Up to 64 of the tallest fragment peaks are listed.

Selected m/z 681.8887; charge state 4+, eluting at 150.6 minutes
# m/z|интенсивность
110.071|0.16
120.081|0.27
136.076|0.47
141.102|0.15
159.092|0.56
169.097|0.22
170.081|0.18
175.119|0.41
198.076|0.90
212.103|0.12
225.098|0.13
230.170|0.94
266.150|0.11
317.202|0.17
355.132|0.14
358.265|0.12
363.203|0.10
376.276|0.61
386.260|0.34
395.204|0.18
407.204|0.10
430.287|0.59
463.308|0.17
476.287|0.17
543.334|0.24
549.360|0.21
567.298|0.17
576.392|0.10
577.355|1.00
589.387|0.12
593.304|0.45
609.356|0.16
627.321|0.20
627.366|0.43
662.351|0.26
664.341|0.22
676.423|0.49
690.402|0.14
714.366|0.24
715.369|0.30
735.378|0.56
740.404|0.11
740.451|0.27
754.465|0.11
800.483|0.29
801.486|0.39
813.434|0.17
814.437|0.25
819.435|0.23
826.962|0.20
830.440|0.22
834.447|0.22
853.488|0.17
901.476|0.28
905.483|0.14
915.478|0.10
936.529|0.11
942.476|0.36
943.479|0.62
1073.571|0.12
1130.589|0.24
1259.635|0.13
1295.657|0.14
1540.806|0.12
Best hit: (tmt)-SLFVPALDK(tmt)PETDLLSHLDR - 99%
PTMs: a TMT 6/10/11-plex tag on the N-terminus and a TMT 6/10/11-plex tag on K9
Elemental formula: C118[13C]8H204N28[15N]2O36
Calculated monoisotopic mass: 2723.5264 Da
Precursor mass error: -0.2 ppm
Share of listed intensity explained: 30%
Bonds covered: 10 of 19
Order not fixed by the main ion series: P5-D8, P10-D13, S16-D19
Peaks accounted for: 175.119 [y1] | 627.321 [y5] | 740.404 [y6] | 853.488 [y7] | 1295.657 [y11] | 826.962 [y12^2+] | 317.202 [b1] | 430.287 [b2] | 577.355 [b3] | 676.423 [b4] | 936.529 [b13^2+] | 549.360 [a3] | 754.465 [internal PALDK(tmt)] | 110.071 [imm(H)] | 120.081 [imm(F)] | 230.170 [cleaved tag]

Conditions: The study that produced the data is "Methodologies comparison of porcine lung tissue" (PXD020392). The analysed material came from Sus scrofa domesticus. Experimental condition: material: lung tissue; tmt mix: control and hydrogen sulfide inhalation lung samples; fraction: fraction 4. enzyme=trypsin. Acquired on Orbitrap Fusion Lumos with HCD.